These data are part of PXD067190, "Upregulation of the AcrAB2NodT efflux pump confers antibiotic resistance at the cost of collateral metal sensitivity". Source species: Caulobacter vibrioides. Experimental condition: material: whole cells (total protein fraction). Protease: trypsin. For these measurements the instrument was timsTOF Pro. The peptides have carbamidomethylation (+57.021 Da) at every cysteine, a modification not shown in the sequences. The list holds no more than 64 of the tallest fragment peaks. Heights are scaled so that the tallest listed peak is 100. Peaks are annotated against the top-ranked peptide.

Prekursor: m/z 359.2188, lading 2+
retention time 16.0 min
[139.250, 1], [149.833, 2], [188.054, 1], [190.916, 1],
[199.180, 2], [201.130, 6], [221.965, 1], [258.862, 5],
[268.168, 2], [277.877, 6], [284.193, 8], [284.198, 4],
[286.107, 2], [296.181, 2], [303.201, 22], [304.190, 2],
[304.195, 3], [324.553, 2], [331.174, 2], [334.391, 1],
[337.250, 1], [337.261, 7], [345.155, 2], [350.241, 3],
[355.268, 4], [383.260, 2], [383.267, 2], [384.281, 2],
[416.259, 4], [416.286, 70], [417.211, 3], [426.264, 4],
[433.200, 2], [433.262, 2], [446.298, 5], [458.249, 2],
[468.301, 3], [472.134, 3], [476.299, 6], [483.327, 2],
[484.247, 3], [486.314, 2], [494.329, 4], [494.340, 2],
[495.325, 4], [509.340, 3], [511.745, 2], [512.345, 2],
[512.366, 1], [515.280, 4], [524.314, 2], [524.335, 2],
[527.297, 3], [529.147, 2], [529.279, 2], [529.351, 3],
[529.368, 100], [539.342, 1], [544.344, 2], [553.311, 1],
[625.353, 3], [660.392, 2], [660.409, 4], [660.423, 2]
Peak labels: internal-LIG at 284.20 | y3 at 303.20 | internal-LIGV at 383.27 | y4 at 416.29 | y5-NH3 at 512.35 | y5 at 529.37 | b6-H2O at 553.31 | y6 at 660.41
Suggested sequence: GMLIGVK - very likely, 95%
Precursor mass error: -3.4 ppm; Share of listed intensity explained: 57%; Source protein: Acetylornithine aminotransferase 2 (argD2, Q9A652); Position in protein: 339-345; Protein's organism: Caulobacter vibrioides; Measured neutral mass: 716.423 Da; Order not shown by the fragments: G5-K7